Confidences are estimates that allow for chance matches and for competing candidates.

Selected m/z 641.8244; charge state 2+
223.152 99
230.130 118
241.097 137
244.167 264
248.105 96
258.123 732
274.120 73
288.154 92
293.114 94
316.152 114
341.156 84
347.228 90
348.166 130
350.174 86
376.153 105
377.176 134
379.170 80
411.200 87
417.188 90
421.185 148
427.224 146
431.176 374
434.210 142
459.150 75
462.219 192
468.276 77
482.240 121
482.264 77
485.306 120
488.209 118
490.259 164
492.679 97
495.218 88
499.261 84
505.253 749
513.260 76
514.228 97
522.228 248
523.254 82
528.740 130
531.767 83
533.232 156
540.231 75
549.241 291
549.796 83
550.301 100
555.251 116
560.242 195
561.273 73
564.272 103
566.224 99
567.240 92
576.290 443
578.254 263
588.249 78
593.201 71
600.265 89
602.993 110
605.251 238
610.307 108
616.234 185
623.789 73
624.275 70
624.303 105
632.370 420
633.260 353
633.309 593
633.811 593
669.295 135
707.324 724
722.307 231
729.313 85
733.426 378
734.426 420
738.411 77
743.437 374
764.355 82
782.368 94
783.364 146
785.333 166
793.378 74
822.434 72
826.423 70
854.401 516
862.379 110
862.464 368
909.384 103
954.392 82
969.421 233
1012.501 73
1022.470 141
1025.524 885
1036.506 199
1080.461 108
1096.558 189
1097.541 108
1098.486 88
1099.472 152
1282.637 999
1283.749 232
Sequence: WAYETFQLPK
Probability: 99%
Modifications: none; Formula: C63H87N13O16; Precursor mass error: -4.0 ppm; Intensity explained: 34%; Bonds covered: 7 of 9; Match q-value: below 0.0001; Organism: Saccharomyces cerevisiae; Measured neutral mass: 1281.634 Da; Residues whose order the peaks leave open: Q7-L8, P9-K10
Assigned peaks:
m/z 230.130: a2
m/z 244.167: y2
m/z 258.123: b2
m/z 421.185: b3
m/z 468.276: y4-NH3
m/z 485.306: y4
m/z 513.260: y8++
m/z 632.370: y5
m/z 633.260: b5-H2O
m/z 633.309: prec-NH3++
m/z 633.811: prec-NH3++ isotope
m/z 733.426: y6
m/z 862.464: y7
m/z 909.384: b7-NH3
m/z 1022.470: b8-NH3
m/z 1025.524: y8
m/z 1096.558: y9
m/z 1282.637: prec

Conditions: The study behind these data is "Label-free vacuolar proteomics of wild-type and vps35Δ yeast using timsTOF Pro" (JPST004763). The biological material was derived from Saccharomyces cerevisiae. Digestion was done with trypsin. The instrument in this experiment was timsTOF Pro.